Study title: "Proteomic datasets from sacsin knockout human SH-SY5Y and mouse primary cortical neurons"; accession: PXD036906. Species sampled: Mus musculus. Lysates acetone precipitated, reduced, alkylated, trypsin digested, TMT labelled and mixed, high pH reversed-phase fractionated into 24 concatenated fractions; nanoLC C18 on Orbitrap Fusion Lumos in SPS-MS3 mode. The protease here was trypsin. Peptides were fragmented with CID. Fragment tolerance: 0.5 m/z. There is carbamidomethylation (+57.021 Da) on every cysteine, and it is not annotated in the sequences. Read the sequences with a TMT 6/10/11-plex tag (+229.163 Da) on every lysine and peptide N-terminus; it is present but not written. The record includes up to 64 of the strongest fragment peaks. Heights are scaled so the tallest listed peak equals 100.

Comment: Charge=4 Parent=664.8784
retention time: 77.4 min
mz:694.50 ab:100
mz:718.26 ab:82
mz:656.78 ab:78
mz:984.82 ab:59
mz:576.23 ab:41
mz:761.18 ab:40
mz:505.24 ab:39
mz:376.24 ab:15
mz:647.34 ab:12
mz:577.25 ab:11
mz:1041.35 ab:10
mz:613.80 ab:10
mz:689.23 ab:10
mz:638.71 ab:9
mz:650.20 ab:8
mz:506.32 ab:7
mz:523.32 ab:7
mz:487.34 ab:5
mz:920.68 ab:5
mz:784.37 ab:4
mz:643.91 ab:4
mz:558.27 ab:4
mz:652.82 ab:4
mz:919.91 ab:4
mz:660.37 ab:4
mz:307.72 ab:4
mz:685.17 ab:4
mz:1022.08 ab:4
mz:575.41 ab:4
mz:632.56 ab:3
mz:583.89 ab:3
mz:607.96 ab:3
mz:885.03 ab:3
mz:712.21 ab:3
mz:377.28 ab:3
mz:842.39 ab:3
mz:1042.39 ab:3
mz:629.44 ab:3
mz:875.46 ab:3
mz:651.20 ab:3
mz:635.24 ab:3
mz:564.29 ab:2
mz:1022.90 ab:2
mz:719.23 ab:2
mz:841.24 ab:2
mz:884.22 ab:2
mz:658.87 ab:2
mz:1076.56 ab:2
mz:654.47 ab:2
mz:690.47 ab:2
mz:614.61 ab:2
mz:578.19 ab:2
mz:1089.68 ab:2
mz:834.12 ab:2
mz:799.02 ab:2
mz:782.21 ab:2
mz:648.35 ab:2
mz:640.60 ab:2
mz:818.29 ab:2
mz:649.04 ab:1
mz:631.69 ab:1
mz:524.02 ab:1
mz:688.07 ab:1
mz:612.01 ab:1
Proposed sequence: RLDTEELRLPDISAEIAEK - 99%
Theoretical neutral mass: 2655.4849 Da | Precursor mass error: -0.1 ppm | Matched intensity: 67% | Bonds covered: 8 of 18 | Source protein: Choline kinase alpha (Chka, O54804) | Location: 209-227 | Taxon: Mus musculus | Neutral mass: 2655.484 Da
Peak identities:
mz:694.50 ab:100 (b16³⁺)
mz:718.26 ab:82 (none)
mz:656.78 ab:78 (b15³⁺)
mz:984.82 ab:59 (b15²⁺)
mz:576.23 ab:41 (y3)
mz:761.18 ab:40 (b18³⁺)
mz:505.24 ab:39 (y2)
mz:376.24 ab:15 (y1)
mz:647.34 ab:12 (none)
mz:577.25 ab:11 (y3 iso1)
mz:1041.35 ab:10 (b16²⁺)
mz:613.80 ab:10 (b14³⁺)
mz:689.23 ab:10 (y4)
mz:638.71 ab:9 (none)
mz:650.20 ab:8 (none)
mz:506.32 ab:7 (y2 iso1)
mz:523.32 ab:7 (none)
mz:487.34 ab:5 (none)
mz:920.68 ab:5 (none)
mz:784.37 ab:4 (b11²⁺)
mz:643.91 ab:4 (none)
mz:558.27 ab:4 (y3-H2O)
mz:652.82 ab:4 (none)
mz:919.91 ab:4 (b14²⁺)
mz:660.37 ab:4 (none)
mz:307.72 ab:4 (b3²⁺)
mz:685.17 ab:4 (none)
mz:1022.08 ab:4 (y16²⁺)
mz:575.41 ab:4 (none)
mz:632.56 ab:3 (none)
mz:583.89 ab:3 (none)
mz:607.96 ab:3 (none)
mz:885.03 ab:3 (none)
mz:712.21 ab:3 (none)
mz:377.28 ab:3 (y1 iso1)
mz:842.39 ab:3 (y13²⁺)
mz:1042.39 ab:3 (none)
mz:629.44 ab:3 (none)
mz:875.46 ab:3 (none)
mz:651.20 ab:3 (none)
mz:635.24 ab:3 (none)
mz:564.29 ab:2 (none)
mz:1022.90 ab:2 (none)
mz:719.23 ab:2 (none)
mz:841.24 ab:2 (none)
mz:884.22 ab:2 (none)
mz:658.87 ab:2 (none)
mz:1076.56 ab:2 (b17²⁺)
mz:654.47 ab:2 (none)
mz:690.47 ab:2 (none)
mz:614.61 ab:2 (none)
mz:578.19 ab:2 (none)
mz:1089.68 ab:2 (none)
mz:834.12 ab:2 (none)
mz:799.02 ab:2 (none)
mz:782.21 ab:2 (none)
mz:648.35 ab:2 (none)
mz:640.60 ab:2 (none)
mz:818.29 ab:2 (none)
mz:649.04 ab:1 (none)
mz:631.69 ab:1 (none)
mz:524.02 ab:1 (none)
mz:688.07 ab:1 (none)
mz:612.01 ab:1 (none)